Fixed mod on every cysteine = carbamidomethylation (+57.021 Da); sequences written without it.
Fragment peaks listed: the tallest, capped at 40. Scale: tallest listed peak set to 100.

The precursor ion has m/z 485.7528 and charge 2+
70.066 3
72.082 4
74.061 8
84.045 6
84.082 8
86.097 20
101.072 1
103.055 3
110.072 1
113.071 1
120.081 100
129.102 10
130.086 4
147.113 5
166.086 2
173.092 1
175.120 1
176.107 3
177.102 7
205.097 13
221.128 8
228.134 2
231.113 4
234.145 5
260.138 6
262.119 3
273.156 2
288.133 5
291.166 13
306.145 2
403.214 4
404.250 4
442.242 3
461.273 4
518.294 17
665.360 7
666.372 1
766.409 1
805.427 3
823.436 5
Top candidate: FGTFGGLGSK
Estimated confidence: 99%
Elemental formula: C45H67N11O13; Monoisotopic mass: 969.4920 Da; Precursor mass error: -1.0 ppm; Bonds covered: 9 of 9; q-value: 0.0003; From protein: Neuroblast differentiation-associated protein AHNAK (AHNAK, Q09666); Neutral mass: 969.491 Da
Annotation:
70.066 3 ?
72.082 4 ?
74.061 8 imm T
84.045 6 ?
84.082 8 imm K-NH3
86.097 20 imm L/I
101.072 1 ?
103.055 3 ?
110.072 1 ?
113.071 1 ?
120.081 100 imm F
129.102 10 y1-H2O
130.086 4 y1-NH3
147.113 5 y1
166.086 2 ?
173.092 1 ?
175.120 1 ?
176.107 3 ?
177.102 7 a2
205.097 13 b2
221.128 8 ?
228.134 2 internal-GGL
231.113 4 ?
234.145 5 y2
260.138 6 ?
262.119 3 internal-FGG
273.156 2 y3-H2O
288.133 5 b3-H2O
291.166 13 y3
306.145 2 b3
403.214 4 y9-H2O++
404.250 4 y4
442.242 3 ?
461.273 4 y5
518.294 17 y6
665.360 7 y7
666.372 1 ?
766.409 1 y8
805.427 3 y9-H2O
823.436 5 y9

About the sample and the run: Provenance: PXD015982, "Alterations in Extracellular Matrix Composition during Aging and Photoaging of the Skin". Organism of origin: Homo sapiens. Recorded for this sample: material: skin, inner arm (sun-protected). Digest: trypsin. Mass spectrometer used: LTQ Orbitrap Velos.